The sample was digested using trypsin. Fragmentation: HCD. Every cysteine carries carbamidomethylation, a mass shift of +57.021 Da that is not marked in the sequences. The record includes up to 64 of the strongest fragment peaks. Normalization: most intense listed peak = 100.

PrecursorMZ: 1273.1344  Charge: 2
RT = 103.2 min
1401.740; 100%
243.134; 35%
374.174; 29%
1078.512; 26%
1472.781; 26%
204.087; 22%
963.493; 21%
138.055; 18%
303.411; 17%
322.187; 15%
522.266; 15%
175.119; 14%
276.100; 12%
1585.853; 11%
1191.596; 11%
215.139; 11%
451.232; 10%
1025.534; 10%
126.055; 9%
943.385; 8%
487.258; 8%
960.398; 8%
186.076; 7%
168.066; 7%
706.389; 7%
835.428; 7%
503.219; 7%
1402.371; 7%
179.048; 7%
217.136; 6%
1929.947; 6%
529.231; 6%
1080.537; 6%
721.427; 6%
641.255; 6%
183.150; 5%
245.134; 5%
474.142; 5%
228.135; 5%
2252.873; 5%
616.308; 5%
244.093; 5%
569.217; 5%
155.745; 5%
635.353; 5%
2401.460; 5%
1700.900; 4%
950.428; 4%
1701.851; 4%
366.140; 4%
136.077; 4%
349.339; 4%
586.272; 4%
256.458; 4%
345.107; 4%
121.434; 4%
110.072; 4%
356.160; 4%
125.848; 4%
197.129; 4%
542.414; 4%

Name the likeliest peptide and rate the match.
IEMLENDDLAPLIDQEALAEFR
Certainty: 0.99
Could also be: n/a

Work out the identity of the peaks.
* 175.119 = y(1)
* 215.139 = a(2)
* 217.136 = int ML-CO
* 243.134 = b(2)
* 244.093 = int EN
* 245.134 = int ML
* 322.187 = y(2)
* 356.160 = b(3)-H2O
* 374.174 = b(3)
* 451.232 = y(3)
* 487.258 = b(4)
* 503.219 = int EMLE
* 522.266 = y(4)
* 616.308 = b(5)
* 635.353 = y(5)
* 706.389 = y(6)
* 835.428 = y(7)
* 943.385 = b(8)-NH3
* 960.398 = b(8)
* 963.493 = y(8)
* 1078.512 = y(9)
* 1191.596 = y(10)
* 1401.740 = y(12)
* 1472.781 = y(13)
* 1585.853 = y(14)
* 1700.900 = y(15)
* 1929.947 = y(17)